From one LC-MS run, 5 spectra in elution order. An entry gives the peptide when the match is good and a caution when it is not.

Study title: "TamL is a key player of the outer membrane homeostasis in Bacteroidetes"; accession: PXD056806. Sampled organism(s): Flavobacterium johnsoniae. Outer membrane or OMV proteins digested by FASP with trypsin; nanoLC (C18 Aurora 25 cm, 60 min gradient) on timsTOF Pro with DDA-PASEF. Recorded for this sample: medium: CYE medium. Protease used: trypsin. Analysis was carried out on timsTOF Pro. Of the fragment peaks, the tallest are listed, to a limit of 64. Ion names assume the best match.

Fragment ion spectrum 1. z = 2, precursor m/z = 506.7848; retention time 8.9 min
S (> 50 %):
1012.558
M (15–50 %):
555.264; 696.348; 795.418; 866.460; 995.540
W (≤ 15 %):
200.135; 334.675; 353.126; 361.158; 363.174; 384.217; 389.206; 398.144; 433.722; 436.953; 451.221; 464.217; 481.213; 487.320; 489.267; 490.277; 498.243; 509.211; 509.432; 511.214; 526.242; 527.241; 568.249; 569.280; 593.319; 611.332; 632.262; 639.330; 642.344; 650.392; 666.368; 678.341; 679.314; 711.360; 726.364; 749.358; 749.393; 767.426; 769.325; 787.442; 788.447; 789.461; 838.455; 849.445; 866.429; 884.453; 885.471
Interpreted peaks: 363.174 b3 | 389.206 b7-H2O++ | 398.144 internal-N[Ammonia-loss]HY | 433.722 b8++ | 487.320 y5 | 498.243 a4 | 509.211 b4-NH3 | 526.242 b4 | 611.332 a5 | 639.330 b5 | 650.392 y6 | 678.341 b6-H2O | 679.314 b6-NH3 | 696.348 b6 | 767.426 a7 | 787.442 y7 | 795.418 b7 | 838.455 a8 | 866.460 b8 | 884.453 y8 | 1012.558 precursor
Ranking:
  KN[Ammonia-loss]HYIGVAK, likely

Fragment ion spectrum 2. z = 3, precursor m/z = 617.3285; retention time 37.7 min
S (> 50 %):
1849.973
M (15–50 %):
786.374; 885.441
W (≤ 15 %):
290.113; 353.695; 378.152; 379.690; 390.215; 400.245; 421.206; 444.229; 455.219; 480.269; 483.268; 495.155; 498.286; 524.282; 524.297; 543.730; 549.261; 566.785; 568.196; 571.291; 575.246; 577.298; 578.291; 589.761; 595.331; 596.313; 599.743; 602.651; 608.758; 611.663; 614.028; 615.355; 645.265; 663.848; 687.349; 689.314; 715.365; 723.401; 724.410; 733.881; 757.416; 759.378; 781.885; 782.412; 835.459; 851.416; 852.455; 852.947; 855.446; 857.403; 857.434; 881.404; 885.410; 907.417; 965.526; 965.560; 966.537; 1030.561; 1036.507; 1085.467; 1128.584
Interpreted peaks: 353.695 y6-NH3++ | 455.219 b4-NH3 | 483.268 y8++ | 524.297 y9-NH3++ | 723.401 y6 | 786.374 b7 | 852.455 y7 | 885.441 b8 | 965.526 y8 | 1849.973 precursor
Ranking:
  TDRVNEAVLEKN[Deamidated]GYLK, possible

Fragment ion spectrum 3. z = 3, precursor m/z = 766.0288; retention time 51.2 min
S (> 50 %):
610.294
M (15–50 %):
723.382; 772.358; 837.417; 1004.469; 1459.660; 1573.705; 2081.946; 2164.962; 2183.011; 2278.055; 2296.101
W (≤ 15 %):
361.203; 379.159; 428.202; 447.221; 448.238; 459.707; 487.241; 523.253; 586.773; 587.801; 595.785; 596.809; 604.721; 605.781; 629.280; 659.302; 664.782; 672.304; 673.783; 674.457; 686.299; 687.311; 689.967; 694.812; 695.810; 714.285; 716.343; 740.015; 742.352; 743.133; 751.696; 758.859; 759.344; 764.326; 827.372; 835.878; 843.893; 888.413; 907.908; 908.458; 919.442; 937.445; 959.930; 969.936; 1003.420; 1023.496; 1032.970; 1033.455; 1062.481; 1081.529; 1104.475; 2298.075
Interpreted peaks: 459.707 b8-H2O++ | 587.801 y11-H2O++ | 596.809 y11++ | 610.294 y5 | 629.280 b12-NH3++ | 686.299 b13-NH3++ | 694.812 b13++ | 723.382 y6 | 837.417 y7 | 843.893 b16++ | 908.458 y8 | 959.930 b18-H2O++ | 1004.469 b19++ | 1032.970 y19-NH3++ | 1062.481 y10-NH3 | 1104.475 b10 | 1459.660 b14 | 1573.705 b15 | 2081.946 y19 | 2164.962 y20-H2O | 2183.011 y20
Ranking:
  LTGSYYHNAN[Ammonia-loss]LGNANIYSANR, unlikely
  LTGSYYHN[Ammonia-loss]ANLGNANIYSANR, unlikely
  LTGSYYHNANLGN[Ammonia-loss]ANIYSANR, unlikely

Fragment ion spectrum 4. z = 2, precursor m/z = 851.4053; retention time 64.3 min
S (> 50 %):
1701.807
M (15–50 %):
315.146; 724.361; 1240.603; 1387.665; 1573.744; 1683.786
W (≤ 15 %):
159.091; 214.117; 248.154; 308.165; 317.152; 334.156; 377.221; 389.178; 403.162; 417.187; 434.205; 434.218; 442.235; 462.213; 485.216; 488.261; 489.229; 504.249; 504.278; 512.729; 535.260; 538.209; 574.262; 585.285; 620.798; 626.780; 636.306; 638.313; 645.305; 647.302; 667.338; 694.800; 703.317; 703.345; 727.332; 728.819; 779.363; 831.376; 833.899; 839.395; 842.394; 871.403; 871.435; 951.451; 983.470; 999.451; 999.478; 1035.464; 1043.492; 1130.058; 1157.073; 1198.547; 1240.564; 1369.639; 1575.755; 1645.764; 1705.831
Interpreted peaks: 159.091 imm W | 315.146 b3 | 334.156 internal-WF | 434.218 a4 | 462.213 b4 | 504.278 y4 | 535.260 y9-NH3++ | 585.285 y10++ | 620.798 y11++ | 667.338 y5 | 703.317 b7 | 724.361 y6 | 831.376 b8 | 842.394 precursor-H2O++ | 871.435 y7 | 999.478 y8 | 1035.464 b10 | 1198.547 b11 | 1240.603 y11 | 1369.639 y12-H2O | 1387.665 y12 | 1573.744 y13 | 1701.807 precursor
Ranking:
  GAWFAT[Dehydrated]SQFGYQQTK, possible
  GAWFATS[Dehydrated]QFGYQQTK, unlikely

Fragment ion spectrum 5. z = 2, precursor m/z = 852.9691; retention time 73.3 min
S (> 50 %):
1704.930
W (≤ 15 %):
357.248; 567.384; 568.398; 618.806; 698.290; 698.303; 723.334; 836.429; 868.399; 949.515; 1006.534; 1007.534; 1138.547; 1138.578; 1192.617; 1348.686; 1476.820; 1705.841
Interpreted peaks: 357.248 y3 | 567.384 y5 | 698.303 b6-NH3 | 1138.547 b9 | 1348.686 b11 | 1476.820 y12 | 1704.930 precursor
Ranking:
  LDDRNTFYLPIPLK, possible